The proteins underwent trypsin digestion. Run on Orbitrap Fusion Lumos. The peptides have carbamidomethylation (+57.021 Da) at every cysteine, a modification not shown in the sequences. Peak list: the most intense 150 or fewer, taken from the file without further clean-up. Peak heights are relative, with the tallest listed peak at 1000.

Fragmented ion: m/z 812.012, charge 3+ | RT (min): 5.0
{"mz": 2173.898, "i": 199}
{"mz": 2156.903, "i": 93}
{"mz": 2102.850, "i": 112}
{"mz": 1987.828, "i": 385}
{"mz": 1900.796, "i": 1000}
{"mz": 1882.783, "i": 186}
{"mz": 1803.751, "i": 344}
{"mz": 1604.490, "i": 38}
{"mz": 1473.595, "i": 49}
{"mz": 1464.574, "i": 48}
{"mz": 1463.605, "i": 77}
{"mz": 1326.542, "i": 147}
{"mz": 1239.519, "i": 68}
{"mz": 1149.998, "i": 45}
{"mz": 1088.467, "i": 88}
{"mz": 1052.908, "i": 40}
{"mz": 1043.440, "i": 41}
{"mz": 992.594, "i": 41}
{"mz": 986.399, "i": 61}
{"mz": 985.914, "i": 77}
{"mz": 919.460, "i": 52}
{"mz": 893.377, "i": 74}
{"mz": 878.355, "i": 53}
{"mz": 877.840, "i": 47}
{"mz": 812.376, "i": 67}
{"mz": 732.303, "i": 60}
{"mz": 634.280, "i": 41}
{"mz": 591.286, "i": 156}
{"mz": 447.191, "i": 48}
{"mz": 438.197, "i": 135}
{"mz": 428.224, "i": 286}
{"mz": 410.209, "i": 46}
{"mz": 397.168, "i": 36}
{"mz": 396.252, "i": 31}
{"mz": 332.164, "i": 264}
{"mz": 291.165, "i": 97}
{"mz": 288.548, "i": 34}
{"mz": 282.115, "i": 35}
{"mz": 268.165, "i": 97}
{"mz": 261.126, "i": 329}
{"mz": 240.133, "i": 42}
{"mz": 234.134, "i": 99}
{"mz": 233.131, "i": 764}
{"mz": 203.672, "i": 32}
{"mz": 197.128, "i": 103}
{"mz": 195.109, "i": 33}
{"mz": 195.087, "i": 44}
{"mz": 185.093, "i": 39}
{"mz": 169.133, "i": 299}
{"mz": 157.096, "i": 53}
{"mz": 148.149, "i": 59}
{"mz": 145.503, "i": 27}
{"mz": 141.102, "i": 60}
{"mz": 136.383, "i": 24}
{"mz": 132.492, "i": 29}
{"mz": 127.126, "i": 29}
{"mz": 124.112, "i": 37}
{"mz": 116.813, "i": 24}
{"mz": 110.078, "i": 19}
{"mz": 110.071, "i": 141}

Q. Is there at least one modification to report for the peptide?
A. Yes, list oxidation on M1.

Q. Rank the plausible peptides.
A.
* M(ox)LADSPPQDHSCCSGALYHGSK - firm

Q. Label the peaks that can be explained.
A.
mz,ion
110.07,immonium H
157.10,internal SP-CO
185.09,internal SP
195.09,internal HG
197.13,b2-CH4SO
233.13,a2
234.13,a2 M+1
261.13,b2
268.17,b3-CH4SO
291.17,y3
332.16,b3
397.17,internal DSPP
410.21,y4-H2O
428.22,y4
438.20,internal PPQD
447.19,b4
591.29,y5
732.30,y13++
893.38,y16-H2O++
919.46,y9
985.91,y18-NH3++
1239.52,y11
1326.54,y12
1463.61,y13
1803.75,y16
1882.78,y17-H2O
1900.80,y17
1987.83,y18
2102.85,y19
2173.90,y20

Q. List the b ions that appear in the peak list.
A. b2, b3 and b4.

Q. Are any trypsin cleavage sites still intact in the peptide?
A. Zero.